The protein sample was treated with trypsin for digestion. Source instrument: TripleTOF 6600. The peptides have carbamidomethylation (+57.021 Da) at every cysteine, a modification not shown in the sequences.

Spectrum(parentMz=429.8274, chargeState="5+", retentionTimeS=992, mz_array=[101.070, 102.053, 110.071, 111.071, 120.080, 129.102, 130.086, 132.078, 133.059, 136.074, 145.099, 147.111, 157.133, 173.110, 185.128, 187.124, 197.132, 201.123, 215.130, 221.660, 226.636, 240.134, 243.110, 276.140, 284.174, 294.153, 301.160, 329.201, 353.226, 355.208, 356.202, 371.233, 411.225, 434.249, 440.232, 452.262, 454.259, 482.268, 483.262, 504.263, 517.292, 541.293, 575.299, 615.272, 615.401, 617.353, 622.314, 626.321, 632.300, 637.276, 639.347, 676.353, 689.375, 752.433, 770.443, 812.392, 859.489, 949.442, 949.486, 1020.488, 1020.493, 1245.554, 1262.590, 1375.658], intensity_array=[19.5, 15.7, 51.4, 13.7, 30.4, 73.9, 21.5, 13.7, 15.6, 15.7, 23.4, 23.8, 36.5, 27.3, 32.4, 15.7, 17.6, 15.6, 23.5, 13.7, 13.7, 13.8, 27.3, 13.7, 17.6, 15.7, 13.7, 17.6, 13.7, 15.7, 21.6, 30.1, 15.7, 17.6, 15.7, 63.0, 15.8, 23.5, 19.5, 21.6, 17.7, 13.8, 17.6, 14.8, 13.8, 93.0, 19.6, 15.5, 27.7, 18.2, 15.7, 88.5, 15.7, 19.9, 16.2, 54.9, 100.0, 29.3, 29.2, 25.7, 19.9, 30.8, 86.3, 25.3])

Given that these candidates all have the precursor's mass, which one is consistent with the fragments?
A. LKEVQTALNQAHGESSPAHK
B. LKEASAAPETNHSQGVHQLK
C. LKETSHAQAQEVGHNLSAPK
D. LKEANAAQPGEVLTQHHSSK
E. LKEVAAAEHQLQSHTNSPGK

LKEVQTALNQAHGESSPAHK (A).

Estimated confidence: secure
Ions assigned: 101.070 = Imm-Q | 110.071 = Imm-H | 129.102 = y(1)-H2O | 130.086 = y(1)-NH3 | 147.111 = y(1) | 226.636 = y(4)(2+) | 284.174 = y(2) | 355.208 = y(3) | 371.233 = b(3) | 434.249 = y(4)-H2O | 452.262 = y(4) | 626.321 = y(6) | 752.433 = b(7)-H2O | 770.443 = b(7) | 812.392 = y(8) | 949.442 = y(9) | 1020.488 = y(10) | 1245.554 = y(12)-NH3 | 1262.590 = y(12) | 1375.658 = y(13)